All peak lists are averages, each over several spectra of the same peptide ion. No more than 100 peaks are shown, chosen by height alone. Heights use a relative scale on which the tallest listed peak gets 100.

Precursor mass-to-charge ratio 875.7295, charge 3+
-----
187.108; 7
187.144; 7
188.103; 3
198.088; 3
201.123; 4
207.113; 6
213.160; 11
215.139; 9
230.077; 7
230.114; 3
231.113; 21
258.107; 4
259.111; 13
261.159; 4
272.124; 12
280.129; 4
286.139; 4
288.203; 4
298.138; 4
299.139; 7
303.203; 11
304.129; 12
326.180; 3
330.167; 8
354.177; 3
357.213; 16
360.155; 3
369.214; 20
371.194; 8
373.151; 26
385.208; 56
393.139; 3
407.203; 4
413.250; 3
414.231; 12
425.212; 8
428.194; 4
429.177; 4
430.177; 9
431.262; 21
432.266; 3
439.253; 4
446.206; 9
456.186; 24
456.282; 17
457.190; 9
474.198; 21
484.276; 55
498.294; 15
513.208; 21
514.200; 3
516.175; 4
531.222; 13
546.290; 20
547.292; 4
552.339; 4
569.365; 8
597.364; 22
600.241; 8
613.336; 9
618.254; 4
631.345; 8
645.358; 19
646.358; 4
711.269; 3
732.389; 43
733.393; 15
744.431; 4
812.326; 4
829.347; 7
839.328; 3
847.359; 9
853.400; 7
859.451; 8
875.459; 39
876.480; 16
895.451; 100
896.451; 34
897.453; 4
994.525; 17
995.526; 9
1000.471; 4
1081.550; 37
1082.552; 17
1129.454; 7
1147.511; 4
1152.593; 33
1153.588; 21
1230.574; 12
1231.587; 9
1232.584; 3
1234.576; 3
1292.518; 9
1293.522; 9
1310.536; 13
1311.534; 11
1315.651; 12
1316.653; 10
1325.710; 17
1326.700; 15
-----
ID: Q(pyro)FNTGSQTADNYYASVYSVDQGVK
Confidence: 0.99
Modifications: cyclisation to pyroglutamate on Q1
Intensity explained: 57%
Bonds covered: 16 of 23
Source protein: Uncharacterized sulfatase YdeN (ydeN, P77318)
Protein positions: 300-323
Fragment annotation: 895.451 y8, 732.389 y7, 1081.550 y10, 896.451 y8 isotope, 1152.593 y11, 373.151 b3, 456.186 b4-H2O, 231.113 a2, 1153.588 y11 isotope, 431.262 y4, 513.208 b5-H2O, 474.198 b4, 546.290 y5, 645.358 y6, 1082.552 y10 isotope, 994.525 y9, 733.393 y7 isotope, 259.111 b2, 1310.536 b12, 531.222 b5, 414.231 y4-NH3, 1315.651 y12, 1311.534 b12 isotope, 303.203 y3, 1316.653 y12 isotope, 847.359 b8, 1292.518 b12-H2O, 457.190 b4-H2O isotope, 995.526 y9 isotope, 1293.522 b12-H2O isotope, 446.206 a4, 600.241 b6-H2O, 187.108 internal-SV, 829.347 b8-H2O, 1129.454 b11-H2O, 230.077 internal-DN, 547.292 y5 isotope, 897.453 y8 2nd isotope, 646.358 y6 isotope, 618.254 b6, 393.139 internal-DNY, 413.250 y4-H2O, 514.200 b5-NH3, 230.114 internal-QT, 432.266 y4 isotope, 360.155 internal-NTGS

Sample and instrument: The sample comes from Escherichia coli. These are HCD spectra.